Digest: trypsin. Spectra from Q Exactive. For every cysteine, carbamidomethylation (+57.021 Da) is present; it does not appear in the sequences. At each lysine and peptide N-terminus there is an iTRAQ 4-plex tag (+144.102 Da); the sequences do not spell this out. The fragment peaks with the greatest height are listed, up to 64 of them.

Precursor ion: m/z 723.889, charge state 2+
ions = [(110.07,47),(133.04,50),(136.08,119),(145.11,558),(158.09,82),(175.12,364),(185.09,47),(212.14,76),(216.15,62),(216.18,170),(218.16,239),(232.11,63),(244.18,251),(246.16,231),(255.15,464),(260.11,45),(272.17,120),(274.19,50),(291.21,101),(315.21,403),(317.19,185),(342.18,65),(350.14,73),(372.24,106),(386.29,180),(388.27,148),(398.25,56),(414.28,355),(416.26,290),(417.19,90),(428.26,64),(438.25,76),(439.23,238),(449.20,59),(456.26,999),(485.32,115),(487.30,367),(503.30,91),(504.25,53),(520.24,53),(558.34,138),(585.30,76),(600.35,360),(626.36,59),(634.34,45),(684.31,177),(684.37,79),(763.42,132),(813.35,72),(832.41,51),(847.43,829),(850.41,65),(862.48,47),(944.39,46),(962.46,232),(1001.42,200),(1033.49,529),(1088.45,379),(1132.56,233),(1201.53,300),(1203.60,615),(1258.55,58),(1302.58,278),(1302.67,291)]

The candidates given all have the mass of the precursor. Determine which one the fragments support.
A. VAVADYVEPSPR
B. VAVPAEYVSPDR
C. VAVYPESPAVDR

Select A (VAVADYVEPSPR). A count of matched b and y ions gives 17 for A, 7 for B and 7 for C.

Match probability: 99%
Identified fragments: [(136.08, "immonium Y"), (145.11, "cleaved tag"), (158.09, "y1-17"), (175.12, "y1"), (185.09, "int(PS)"), (216.18, "a1"), (244.18, "b1"), (255.15, "y2-17"), (272.17, "y2"), (315.21, "b2"), (342.18, "y3-17"), (350.14, "int(ADY)"), (386.29, "a3"), (414.28, "b3"), (438.25, "y4-18"), (439.23, "y4-17"), (449.20, "int(VADY)"), (456.26, "y4"), (485.32, "b4"), (585.30, "y5"), (600.35, "b5"), (684.37, "y6"), (763.42, "b6"), (847.43, "y7"), (862.48, "b7"), (962.46, "y8"), (1033.49, "y9"), (1132.56, "y10"), (1203.60, "y11")]